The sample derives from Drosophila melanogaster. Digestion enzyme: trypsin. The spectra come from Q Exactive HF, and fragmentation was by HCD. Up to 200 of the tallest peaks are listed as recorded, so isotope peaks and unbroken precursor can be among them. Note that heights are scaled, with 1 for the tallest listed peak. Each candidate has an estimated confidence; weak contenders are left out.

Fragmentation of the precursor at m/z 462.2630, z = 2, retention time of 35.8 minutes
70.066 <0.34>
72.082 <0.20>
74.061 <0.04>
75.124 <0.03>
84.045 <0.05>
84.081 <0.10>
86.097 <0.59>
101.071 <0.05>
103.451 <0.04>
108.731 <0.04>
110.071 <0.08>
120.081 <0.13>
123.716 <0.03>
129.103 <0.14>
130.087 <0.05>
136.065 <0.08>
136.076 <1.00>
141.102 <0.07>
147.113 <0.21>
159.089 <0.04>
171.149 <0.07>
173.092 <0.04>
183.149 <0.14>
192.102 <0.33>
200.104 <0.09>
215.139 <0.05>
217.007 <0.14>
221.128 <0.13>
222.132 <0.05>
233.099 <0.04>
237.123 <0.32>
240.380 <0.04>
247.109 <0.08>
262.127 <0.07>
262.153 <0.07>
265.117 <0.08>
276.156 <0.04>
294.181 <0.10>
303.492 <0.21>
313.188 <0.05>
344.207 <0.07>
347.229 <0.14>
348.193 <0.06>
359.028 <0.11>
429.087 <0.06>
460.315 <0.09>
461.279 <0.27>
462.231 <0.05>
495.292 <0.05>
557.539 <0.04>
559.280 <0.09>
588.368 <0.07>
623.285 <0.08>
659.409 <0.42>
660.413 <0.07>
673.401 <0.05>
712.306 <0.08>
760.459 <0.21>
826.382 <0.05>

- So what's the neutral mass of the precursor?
  922.511 Da, the result of (m/z minus 1.00728) times 2.

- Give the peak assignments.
  74.06: Imm-T
84.05: Imm-Q-NH3
84.08: Imm-K-NH3
86.10: Imm-L/I
101.07: Imm-Q
129.10: y1-H2O
130.09: y1-NH3
136.08: Imm-Y
147.11: y1
173.09: internal TA
200.10: internal AQ
237.12: a2
247.11: b2-H2O
265.12: b2
313.19: internal AQI
347.23: y3
460.32: y4
559.28: b5-H2O
588.37: y5
659.41: y6
660.41: y6 13C
760.46: y7

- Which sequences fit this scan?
  YTAQISLK, 99%

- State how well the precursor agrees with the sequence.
  Expected m/z 462.2635; deviation -1.0 ppm.

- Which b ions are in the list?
  b2.